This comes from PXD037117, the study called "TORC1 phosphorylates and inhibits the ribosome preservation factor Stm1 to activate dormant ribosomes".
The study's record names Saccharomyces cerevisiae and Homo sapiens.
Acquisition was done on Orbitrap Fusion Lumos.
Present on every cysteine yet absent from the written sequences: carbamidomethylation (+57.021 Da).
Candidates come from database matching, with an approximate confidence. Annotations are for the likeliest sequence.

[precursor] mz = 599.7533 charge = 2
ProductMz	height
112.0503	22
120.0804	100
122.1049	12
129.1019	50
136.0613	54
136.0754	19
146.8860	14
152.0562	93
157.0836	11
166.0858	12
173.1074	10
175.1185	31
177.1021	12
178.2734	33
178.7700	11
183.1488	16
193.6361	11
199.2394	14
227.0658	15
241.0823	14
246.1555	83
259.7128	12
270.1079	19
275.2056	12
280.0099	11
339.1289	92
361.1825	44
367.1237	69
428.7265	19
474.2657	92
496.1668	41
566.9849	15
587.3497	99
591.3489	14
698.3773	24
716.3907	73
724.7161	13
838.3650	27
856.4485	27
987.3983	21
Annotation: 175.1185: y(1) | 227.0658: b(2)-H2O | 246.1555: y(2) | 361.1825: y(3) | 428.7265: y(8)-H3PO4^2 | 474.2657: y(4) | 587.3497: y(5) | 698.3773: y(6)-H2O | 716.3907: y(6) | 856.4485: y(8)-H3PO4
Call: EDS(ph)AEILDAR
Confidence: very strong, 99%
Molecular formula: C45H76N13O23P
Monoisotopic mass: 1197.4915 Da
Mass error: +0.5 ppm
Cleavages seen: 6 of 9
Neutral mass: 1197.492 Da
Order not shown by the fragments: E1-A4